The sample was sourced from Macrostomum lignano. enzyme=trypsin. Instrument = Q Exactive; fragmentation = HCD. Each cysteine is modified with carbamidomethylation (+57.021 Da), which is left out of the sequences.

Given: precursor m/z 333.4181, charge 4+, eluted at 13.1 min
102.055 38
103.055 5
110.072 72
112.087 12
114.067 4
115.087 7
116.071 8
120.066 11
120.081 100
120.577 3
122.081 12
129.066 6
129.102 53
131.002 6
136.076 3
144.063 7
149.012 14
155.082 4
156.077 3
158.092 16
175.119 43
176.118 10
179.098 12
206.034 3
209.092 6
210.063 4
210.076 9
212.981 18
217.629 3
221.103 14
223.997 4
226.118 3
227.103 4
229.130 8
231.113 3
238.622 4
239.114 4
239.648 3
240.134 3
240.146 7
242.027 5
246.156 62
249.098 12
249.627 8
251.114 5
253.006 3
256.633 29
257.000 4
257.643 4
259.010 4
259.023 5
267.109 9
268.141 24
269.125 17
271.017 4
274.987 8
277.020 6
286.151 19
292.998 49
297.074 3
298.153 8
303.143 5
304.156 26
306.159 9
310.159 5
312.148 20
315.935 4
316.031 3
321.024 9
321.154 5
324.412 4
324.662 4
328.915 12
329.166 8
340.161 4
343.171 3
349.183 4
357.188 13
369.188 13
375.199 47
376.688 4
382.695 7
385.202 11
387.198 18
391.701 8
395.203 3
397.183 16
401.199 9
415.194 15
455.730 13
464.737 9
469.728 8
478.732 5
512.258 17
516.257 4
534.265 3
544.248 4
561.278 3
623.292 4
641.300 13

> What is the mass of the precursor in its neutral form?
It comes to 1329.643 Da, via (m/z − 1.00728) × 4.

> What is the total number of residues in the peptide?
10 residues.

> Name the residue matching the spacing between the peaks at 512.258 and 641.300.
Observed 129.042, residue mass 129.043, matched to glutamate (E).

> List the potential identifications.
EREFKEHEAR
Chance of being right: 0.99

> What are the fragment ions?
102.055 [a1] | 110.072 [imm. H] | 112.087 [imm. R-NH3] | 120.081 [imm. F] | 158.092 [y1-NH3] | 175.119 [y1] | 179.098 [y3-H2O++] | 229.130 [y2-NH3] | 239.114 [internal EH-CO] | 246.156 [y2] | 249.098 [internal EH-H2O] | 256.633 [y4++] | 267.109 [internal EH] | 268.141 [b2-H2O] | 269.125 [b2-NH3] | 286.151 [b2] | 306.159 [y7+++] | 312.148 [y5-H2O++] | 321.154 [y5++] | 328.915 [precursor-H2O++++] | 329.166 [precursor-H2O++++ iso1] | 357.188 [y3-H2O] | 375.199 [y3] | 376.688 [y6-NH3++] | 385.202 [y6++] | 387.198 [a3] | 395.203 [internal KEH] | 397.183 [b3-H2O] | 415.194 [b3] | 469.728 [b7-H2O++] | 478.732 [b7++] | 512.258 [y4] | 544.248 [b4-H2O] | 623.292 [y5-H2O] | 641.300 [y5]

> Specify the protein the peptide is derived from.
V-type proton ATPase subunit G (BOX15_Mlig008207g1, A0A267DRM6), residues 52 to 61.